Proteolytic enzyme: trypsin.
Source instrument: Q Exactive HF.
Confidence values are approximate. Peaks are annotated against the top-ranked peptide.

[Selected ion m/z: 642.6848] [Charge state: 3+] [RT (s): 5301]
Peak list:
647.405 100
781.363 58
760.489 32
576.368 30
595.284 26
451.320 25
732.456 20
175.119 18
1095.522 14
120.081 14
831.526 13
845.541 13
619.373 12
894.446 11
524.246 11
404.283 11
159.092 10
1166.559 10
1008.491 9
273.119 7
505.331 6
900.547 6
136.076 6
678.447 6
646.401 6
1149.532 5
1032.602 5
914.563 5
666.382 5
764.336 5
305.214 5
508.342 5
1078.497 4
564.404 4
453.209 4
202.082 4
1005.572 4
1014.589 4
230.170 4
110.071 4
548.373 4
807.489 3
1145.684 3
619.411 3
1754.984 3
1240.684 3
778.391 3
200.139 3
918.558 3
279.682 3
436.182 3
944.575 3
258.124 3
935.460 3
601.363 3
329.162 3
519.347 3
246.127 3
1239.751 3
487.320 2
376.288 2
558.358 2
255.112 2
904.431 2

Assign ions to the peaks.
175.12 y1 +R; 453.21 y3 +YD; 524.25 y4 +A; 595.28 y5 +A; 781.36 y6 +W; 894.45 y7 +I; 1008.49 y8 +N; 1095.52 y9 +S; 1166.56 y10 +A; 404.28 b1 +(tmtpro)-V; 505.33 b2 +T; 576.37 b3 +A; 647.41 b4 +A; 760.49 b5 +I; 831.53 b6 +A; 918.56 b7 +S; 1032.60 b8 +N; 1145.68 b9 +I; 273.12 y2-NH3; 436.18 y3-NH3; 764.34 y6-NH3; 1078.50 y9-NH3; 1149.53 y10-NH3; 487.32 b2-H2O; 558.36 b3-H2O; 900.55 b7-H2O; 1014.59 b8-H2O; 376.29 a1; 548.37 a3; 619.41 a4; 202.08 int SN; 258.12 int WA; 329.16 int WAA; 136.08 Y immonium; 159.09 W immonium; 305.21 cleaved tag

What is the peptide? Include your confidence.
{"(tmtpro)-VTAAIASNIWAAYDR": "firm, 99%"}
Another precursor seems to contribute: (tmtpro)-VSQLLC(cam)LENIK(tmtpro), 3+, precursor 642.38. Ions: 451.32 y1; 564.40 y2; 619.37 b3; 678.45 y3; 732.46 b4; 807.49 y4; 845.54 b5; 1005.57 b6